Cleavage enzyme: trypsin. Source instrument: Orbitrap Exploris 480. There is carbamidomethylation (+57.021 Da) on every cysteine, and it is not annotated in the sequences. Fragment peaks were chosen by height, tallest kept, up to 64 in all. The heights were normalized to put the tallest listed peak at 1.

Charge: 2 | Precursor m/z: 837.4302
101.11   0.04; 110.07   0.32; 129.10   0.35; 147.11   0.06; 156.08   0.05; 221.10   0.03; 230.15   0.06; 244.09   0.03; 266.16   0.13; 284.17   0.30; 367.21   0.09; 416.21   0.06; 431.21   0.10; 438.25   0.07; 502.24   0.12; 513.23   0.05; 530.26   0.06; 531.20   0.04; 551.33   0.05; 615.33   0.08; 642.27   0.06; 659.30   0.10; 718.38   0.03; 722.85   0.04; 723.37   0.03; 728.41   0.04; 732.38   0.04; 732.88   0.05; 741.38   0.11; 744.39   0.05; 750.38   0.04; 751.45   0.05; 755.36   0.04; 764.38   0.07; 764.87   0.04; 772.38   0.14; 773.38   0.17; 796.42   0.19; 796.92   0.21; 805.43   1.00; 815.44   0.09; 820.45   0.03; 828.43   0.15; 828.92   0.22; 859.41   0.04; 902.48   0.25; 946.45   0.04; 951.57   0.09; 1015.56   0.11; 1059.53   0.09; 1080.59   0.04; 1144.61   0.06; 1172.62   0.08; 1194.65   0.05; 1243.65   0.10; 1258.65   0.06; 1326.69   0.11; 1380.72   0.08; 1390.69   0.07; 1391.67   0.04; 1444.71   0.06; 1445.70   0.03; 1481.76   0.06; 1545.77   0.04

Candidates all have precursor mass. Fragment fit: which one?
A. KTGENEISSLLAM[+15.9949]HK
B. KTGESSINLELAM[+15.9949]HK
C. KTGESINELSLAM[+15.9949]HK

Candidate A, KTGENEISSLLAM[+15.9949]HK. Matched b and y ions stand at 27 for A, 18 for B and 20 for C.

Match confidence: firm
Matched peaks: a_1 101.11 | H immonium 110.07 | y_1-H2O 129.10 | y_1 147.11 | b_2 230.15 | int(EN) 244.09 | y_2-H2O 266.16 | y_2 284.17 | y_3-CH4SO 367.21 | b_4 416.21 | y_3 431.21 | y_4-CH4SO 438.25 | y_4 502.24 | b_5-NH3 513.23 | b_5 530.26 | y_5-CH4SO 551.33 | y_5 615.33 | b_6-NH3 642.27 | b_6 659.30 | y_13++ 722.85 | y_6 728.41 | y_14-CH4SO++ 741.38 | a_7 744.39 | b_7-NH3 755.36 | b_14++ 764.38 | y_14-NH3++ 764.87 | b_7 772.38 | y_14++ 773.38 | p-CH4SO++ 805.43 | y_7 815.44 | p-H2O++ 828.43 | p-NH3++ 828.92 | b_8 859.41 | y_8 902.48 | b_9 946.45 | y_9-CH4SO 951.57 | y_9 1015.56 | b_10 1059.53 | y_10 1144.61 | b_11 1172.62 | y_11-CH4SO 1194.65 | b_12 1243.65 | y_11 1258.65 | b_13-CH4SO 1326.69 | y_13-CH4SO 1380.72 | b_13 1390.69 | y_13 1444.71 | y_14-CH4SO 1481.76 | y_14 1545.77